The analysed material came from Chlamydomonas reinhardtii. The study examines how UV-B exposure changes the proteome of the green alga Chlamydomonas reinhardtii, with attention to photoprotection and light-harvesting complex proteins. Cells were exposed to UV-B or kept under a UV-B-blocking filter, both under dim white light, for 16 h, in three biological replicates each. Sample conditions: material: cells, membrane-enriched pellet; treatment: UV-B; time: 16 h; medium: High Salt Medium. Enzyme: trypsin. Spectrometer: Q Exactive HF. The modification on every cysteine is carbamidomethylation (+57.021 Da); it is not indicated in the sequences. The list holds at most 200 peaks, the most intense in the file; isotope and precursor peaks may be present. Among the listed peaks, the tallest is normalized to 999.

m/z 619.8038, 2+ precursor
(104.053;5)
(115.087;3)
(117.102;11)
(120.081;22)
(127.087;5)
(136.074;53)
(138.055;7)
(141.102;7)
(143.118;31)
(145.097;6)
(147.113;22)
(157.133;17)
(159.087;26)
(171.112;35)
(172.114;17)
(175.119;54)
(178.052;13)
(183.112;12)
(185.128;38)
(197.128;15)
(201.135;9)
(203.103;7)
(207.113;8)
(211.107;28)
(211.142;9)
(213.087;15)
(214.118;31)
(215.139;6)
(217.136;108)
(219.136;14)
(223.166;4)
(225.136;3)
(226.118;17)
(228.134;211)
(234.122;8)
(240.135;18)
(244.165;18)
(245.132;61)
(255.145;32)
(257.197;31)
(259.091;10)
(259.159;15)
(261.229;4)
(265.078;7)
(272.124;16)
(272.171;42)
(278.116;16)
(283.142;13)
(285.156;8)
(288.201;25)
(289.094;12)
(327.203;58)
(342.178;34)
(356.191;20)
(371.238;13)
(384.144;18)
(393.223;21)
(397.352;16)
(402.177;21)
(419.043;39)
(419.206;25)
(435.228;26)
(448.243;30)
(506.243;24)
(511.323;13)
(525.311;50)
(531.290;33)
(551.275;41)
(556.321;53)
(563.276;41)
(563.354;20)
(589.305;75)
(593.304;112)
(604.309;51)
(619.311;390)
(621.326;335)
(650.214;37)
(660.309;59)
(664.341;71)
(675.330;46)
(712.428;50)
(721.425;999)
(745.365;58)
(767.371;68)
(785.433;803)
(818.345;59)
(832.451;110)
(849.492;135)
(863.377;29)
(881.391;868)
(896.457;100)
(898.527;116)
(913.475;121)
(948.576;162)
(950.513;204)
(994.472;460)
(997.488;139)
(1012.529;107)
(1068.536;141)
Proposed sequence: MIICGASAYPR
Assignment confidence: 0.99
PTMs: only the fixed ones
Elemental formula: C53H87N15O15S2
Error: -1.4 ppm
Share of listed intensity explained: 25%
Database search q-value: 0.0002
Fragment assignments:
* 175.119 = y1
* 272.171 = y2
* 593.304 = y5
* 664.341 = y6
* 881.391 = y8
* 994.472 = y9
* 245.132 = b2
* 255.145 = y2-NH3
* 863.377 = y8-H2O
* 217.136 = a2
* 289.094 = int CGA
* 402.177 = int ICGA
* 104.053 = immonium M
* 136.074 = immonium Y